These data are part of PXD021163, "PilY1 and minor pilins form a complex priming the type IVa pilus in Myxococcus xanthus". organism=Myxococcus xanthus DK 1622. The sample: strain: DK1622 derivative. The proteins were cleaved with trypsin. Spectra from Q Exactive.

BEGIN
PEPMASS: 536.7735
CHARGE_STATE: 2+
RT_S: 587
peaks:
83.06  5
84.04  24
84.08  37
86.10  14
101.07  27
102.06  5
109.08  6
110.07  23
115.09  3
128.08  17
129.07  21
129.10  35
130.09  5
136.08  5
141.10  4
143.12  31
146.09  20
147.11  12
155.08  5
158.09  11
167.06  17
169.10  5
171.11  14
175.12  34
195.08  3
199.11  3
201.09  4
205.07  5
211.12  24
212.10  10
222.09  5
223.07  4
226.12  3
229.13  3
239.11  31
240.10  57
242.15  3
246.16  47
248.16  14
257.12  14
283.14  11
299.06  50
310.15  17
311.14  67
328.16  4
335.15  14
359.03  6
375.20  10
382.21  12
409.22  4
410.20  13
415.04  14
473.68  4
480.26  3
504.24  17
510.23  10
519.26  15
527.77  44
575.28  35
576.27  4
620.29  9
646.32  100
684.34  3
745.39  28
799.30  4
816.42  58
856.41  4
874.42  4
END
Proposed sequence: QQAVAAEEAR
Confidence: 0.99
Modifications: none
Molecular formula: C43H73N15O17
Monoisotopic mass: 1071.5309 Da
Bond coverage: 8 of 9
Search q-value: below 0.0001
Species: Myxococcus xanthus
Measured neutral mass: 1071.532 Da
Order not shown by the fragments: none
Fragment matches: y1+ +R = 175.12 | y2+ +A = 246.16 | y3+ +E = 375.20 | y4+ +E = 504.24 | y5+ +A = 575.28 | y6+ +A = 646.32 | y7+ +V = 745.39 | y8+ +A = 816.42 | b2+ +QQ = 257.12 | b3+ +A = 328.16 | y1-NH3+ = 158.09 | b2-H2O+ = 239.11 | b2-NH3+ = 240.10 | b3-H2O+ = 310.15 | b3-NH3+ = 311.14 | b4-H2O+ = 409.22 | b4-NH3+ = 410.20 | b5-H2O+ = 480.26 | a1+ = 101.07 | a2+ = 229.13 | precursor-H2O++ = 527.77 | internal AV-CO = 143.12 | internal AV = 171.11 | internal AE = 201.09 | internal AVA = 242.15 | immonium E-H2O = 84.04 | immonium E = 102.06